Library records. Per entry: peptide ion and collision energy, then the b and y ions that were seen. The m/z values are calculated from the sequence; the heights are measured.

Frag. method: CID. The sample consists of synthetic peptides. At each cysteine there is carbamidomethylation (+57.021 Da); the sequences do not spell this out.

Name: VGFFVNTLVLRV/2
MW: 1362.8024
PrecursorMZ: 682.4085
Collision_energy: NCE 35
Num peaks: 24
274.187 8 y2
304.166 3 b3
387.271 13 y3
451.234 9 b4
457.295 1 y8^2
486.340 19 y4
530.829 1 y9^2
550.302 12 b5
599.424 9 y5
604.364 4 y10^2
623.869 100 b11^2
632.874 3 y11^2
664.345 7 b6
700.472 7 y6
765.393 2 b7
814.515 29 y7
878.477 7 b8
913.583 18 y8
977.545 9 b9
1060.651 10 y9
1090.630 7 b10
1207.720 1 y10
1246.731 1 b11
1264.741 1 y11

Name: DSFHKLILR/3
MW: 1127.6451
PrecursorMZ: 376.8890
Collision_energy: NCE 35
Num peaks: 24
144.605 1 y2^2
175.119 31 y1
201.147 4 y3^2
203.066 18 b2
244.100 1 b4^2
257.689 9 y4^2
288.203 40 y2
308.148 3 b5^2
321.737 23 y5^2
350.135 3 b3
364.690 25 b6^2
390.266 38 y6^2
401.287 54 y3
421.232 18 b7^2
463.800 100 y7^2
477.774 2 b8^2
487.194 7 b4
507.316 19 y8^2
514.371 24 y4
615.289 9 b5
642.466 7 y5
728.373 2 b6
779.525 1 y6
841.457 1 b7

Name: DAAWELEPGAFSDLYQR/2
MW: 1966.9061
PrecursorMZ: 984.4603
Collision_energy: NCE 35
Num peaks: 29
303.178 1 y2
444.188 2 b4
466.241 2 y3
500.248 1 y8^2
573.230 4 b5
579.325 2 y4
686.314 9 b6
694.352 2 y5
698.349 1 y12^2
781.384 6 y6
815.357 45 b7
855.910 8 y14^2
912.410 1 b8
926.947 1 y16^2
928.452 9 y7
969.431 1 b9
999.489 2 y8
1040.468 6 b10
1056.511 2 y9
1153.564 100 y10
1187.537 4 b11
1274.569 1 b12
1282.606 15 y11
1389.596 1 b13
1395.690 7 y12
1502.680 3 b14
1524.733 4 y13
1665.743 2 b15
1793.802 1 b16

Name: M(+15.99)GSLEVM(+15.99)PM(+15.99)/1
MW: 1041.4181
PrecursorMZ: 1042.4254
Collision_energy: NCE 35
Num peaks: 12
292.096 1 b3
405.180 1 b4
410.141 23 y3
509.210 10 y4
534.223 6 b5
633.291 13 b6
638.252 2 y5
751.336 4 y6
780.327 100 b7
838.369 2 y7
877.379 7 b8
895.390 1 y8

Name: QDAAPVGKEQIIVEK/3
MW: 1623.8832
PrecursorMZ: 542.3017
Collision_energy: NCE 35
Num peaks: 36
147.113 1 y1
188.116 1 y3^2
244.093 1 b2
276.155 1 y2
315.130 2 b3
365.229 1 y6^2
375.224 3 y3
384.206 1 b8^2
386.167 2 b4
429.750 1 y7^2
448.727 1 b9^2
483.220 1 b5
488.308 4 y4
512.757 1 b10^2
522.308 9 y9^2
569.299 1 b11^2
571.843 3 y10^2
582.288 1 b6
601.392 3 y5
620.369 100 y11^2
625.841 1 b12^2
639.310 2 b7
655.888 5 y12^2
675.375 1 b13^2
691.406 15 y13^2
729.451 2 y6
739.896 1 b14^2
748.920 5 y14^2
767.405 1 b8
858.493 3 y7
896.447 1 b9
986.588 1 y8
1024.506 1 b10
1043.609 1 y9
1137.590 1 b11
1142.678 1 y10

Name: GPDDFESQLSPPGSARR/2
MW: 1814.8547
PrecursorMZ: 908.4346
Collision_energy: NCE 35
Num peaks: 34
270.108 1 b3
331.220 1 y2
385.135 2 b4
402.257 1 y3
414.228 1 y8^2
470.770 1 y9^2
532.204 1 b5
534.799 1 y10^2
546.311 1 y5
578.315 25 y11^2
643.363 5 y6
661.246 3 b6
716.371 100 y13^2
740.416 10 y7
748.278 1 b7
773.884 69 y14^2
827.448 2 y8
831.398 22 y15^2
876.337 2 b8
879.924 1 y16^2
940.532 3 y9
989.421 1 b9
1068.591 1 y10
1076.453 3 b10
1155.623 2 y11
1173.506 1 b11
1270.559 1 b12
1327.580 1 b13
1414.612 1 b14
1431.734 1 y13
1485.649 1 b15
1546.761 1 y14
1641.750 2 b16
1661.788 1 y15

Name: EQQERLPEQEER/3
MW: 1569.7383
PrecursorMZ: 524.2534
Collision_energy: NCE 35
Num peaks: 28
175.119 6 y1
217.106 1 y3^2
258.108 14 b2
281.135 6 y4^2
304.162 10 y2
336.159 2 b5^2
386.167 9 b3
392.701 4 b6^2
394.183 100 y6^2
433.204 44 y3
441.227 2 b7^2
450.725 16 y7^2
505.749 8 b8^2
515.210 55 b4
528.775 26 y8^2
561.263 43 y4
593.297 50 y9^2
634.299 2 b10^2
657.326 96 y10^2
671.311 4 b5
690.305 18 y5
698.821 4 b11^2
721.355 4 y11^2
784.395 5 b6
787.358 99 y6
881.448 1 b7
900.442 6 y7
1010.490 1 b8

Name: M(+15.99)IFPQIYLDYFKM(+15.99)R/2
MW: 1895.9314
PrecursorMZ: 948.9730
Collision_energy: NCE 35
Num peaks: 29
322.154 3 y2
408.195 32 b3
450.249 3 y3
494.750 1 y7^2
505.248 1 b4
597.318 6 y4
632.823 1 y9^2
633.307 5 b5
696.853 11 y10^2
745.379 100 y11^2
746.391 27 b6
760.381 36 y5
818.913 79 y12^2
875.408 17 y6
875.455 17 y13^2
909.454 16 b7
988.492 15 y7
1022.538 5 b8
1137.565 11 b9
1151.555 39 y8
1264.639 15 y9
1300.628 3 b10
1392.698 4 y10
1447.697 3 b11
1489.751 64 y11
1575.792 1 b12
1636.819 4 y12
1722.827 1 b13
1749.903 1 y13

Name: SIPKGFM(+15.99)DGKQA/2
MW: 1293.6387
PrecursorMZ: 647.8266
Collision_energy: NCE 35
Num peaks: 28
201.123 1 b2
218.114 2 y2
298.176 1 b3
333.150 1 y6^2
346.208 1 y3
389.202 2 b7^2
403.230 6 y4
406.684 1 y7^2
426.271 1 b4
435.195 1 y8^2
475.226 1 b9^2
483.293 1 b5
499.242 1 y9^2
518.257 10 y5
539.273 15 b10^2
547.769 100 y10^2
603.303 29 b11^2
604.311 8 y11^2
630.361 20 b6
665.292 1 y6
777.396 1 b7
812.361 1 y7
869.382 6 y8
892.423 7 b8
949.445 2 b9
997.477 1 y9
1077.540 8 b10
1094.530 10 y10

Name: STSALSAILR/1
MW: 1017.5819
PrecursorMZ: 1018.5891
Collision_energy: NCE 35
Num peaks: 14
288.203 4 y2
347.156 14 b4
401.287 38 y3
460.240 35 b5
472.324 53 y4
547.272 47 b6
559.356 53 y5
618.309 100 b7
672.440 65 y6
731.393 76 b8
743.477 85 y7
830.509 84 y8
844.477 32 b9
931.557 22 y9

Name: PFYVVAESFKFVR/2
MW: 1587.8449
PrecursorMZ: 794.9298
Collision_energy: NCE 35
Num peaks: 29
245.128 14 b2
274.187 2 y2
392.229 1 y6^2
408.192 46 b3
421.256 14 y3
492.269 3 y8^2
507.260 39 b4
541.803 3 y9^2
549.351 12 y4
591.338 6 y10^2
606.329 24 b5
658.340 1 b11^2
672.869 55 y11^2
677.366 18 b6
696.419 17 y5
746.403 19 y12^2
783.451 40 y6
806.408 6 b7
893.440 9 b8
912.494 50 y7
983.531 100 y8
1040.509 2 b9
1082.599 75 y9
1168.604 4 b10
1181.668 28 y10
1315.672 4 b11
1344.731 13 y11
1414.741 9 b12
1491.799 1 y12